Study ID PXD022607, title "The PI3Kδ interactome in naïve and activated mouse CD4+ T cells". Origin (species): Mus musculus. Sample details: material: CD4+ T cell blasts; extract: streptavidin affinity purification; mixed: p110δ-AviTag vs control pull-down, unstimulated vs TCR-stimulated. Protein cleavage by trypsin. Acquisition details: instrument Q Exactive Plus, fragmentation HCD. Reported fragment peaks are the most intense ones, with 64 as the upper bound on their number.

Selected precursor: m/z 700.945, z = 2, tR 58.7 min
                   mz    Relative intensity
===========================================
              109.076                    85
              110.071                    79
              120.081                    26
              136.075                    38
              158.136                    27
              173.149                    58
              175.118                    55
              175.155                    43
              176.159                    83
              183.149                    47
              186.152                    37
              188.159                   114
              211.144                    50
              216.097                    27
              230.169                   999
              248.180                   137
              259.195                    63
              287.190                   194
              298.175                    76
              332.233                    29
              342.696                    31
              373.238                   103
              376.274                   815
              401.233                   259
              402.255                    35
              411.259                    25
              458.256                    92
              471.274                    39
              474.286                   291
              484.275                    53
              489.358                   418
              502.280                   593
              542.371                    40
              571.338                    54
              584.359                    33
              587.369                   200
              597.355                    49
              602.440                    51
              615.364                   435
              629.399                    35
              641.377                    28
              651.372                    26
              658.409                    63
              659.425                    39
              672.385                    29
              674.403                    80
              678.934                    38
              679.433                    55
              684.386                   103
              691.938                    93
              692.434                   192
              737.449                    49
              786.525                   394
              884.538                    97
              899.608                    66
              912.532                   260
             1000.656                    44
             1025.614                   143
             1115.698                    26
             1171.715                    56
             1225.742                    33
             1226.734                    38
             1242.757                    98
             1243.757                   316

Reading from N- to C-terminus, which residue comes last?
Lysine, symbol K.

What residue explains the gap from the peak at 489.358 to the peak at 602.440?
Gap of 113.082 observed, consistent with residue mass 113.084 for leucine or isoleucine (L/I).

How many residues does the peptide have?
9 residues in total.

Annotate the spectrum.
376.274	y(1)
489.358	y(2)
602.440	y(3)
786.525	y(5)
899.608	y(6)
1000.656	y(7)
287.190	b(1)
401.233	b(2)
502.280	b(3)
615.364	b(4)
912.532	b(7)
1025.614	b(8)
597.355	b(4)-H2O
684.386	b(5)-H2O
259.195	a(1)
373.238	a(2)
474.286	a(3)
587.369	a(4)
884.538	a(7)
691.938	precursor-H2O++
692.434	precursor-NH3++
183.149	int. PI-CO
211.144	int. PI
216.097	int. NT
298.175	int. ISP
411.259	int. ISPI
230.169	cleaved tag

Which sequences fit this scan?
[TMT6plex]-GNTISPIIK[TMT6plex] (0.99)

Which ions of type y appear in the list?
y1, y2, y3, y5, y6 and y7.

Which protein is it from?
Amidophosphoribosyltransferase (Ppat, Q8CIH9), residues 395 to 403.

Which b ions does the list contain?
b1, b2, b3, b4, b7 and b8.

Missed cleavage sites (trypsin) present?
No, none.